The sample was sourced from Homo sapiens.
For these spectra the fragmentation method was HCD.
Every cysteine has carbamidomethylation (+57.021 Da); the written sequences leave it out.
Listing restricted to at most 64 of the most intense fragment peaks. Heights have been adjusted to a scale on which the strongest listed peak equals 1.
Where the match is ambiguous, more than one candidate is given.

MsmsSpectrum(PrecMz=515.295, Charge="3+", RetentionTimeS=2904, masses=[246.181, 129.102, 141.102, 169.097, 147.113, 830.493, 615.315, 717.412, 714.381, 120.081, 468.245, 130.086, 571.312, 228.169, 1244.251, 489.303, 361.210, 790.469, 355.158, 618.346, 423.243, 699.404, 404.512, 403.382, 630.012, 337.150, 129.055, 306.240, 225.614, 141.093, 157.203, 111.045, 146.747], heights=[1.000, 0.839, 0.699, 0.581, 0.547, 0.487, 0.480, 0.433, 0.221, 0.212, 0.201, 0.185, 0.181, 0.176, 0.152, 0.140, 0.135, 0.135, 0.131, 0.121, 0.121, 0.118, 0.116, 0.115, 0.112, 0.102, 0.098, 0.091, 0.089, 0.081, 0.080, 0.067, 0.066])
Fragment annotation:
147.113	y1 +K
246.181	y2 +V
361.210	y3 +D
489.303	y4 +K
618.346	y5 +E
717.412	y6 +V
830.493	y7 +L
169.097	b2 +PA
468.245	b5 +LGE
615.315	b6 +F
714.381	b7 +V
129.102	y1-H2O
130.086	y1-NH3
228.169	y2-H2O
699.404	y6-H2O
141.102	a2
120.081	imm. F
Match: PALGEFVLVEKDVK - 99%
Elemental formula: C72H118N16O21
Calculated mass: 1542.8657 Da
Species: Homo sapiens
Measured neutral mass: 1542.863 Da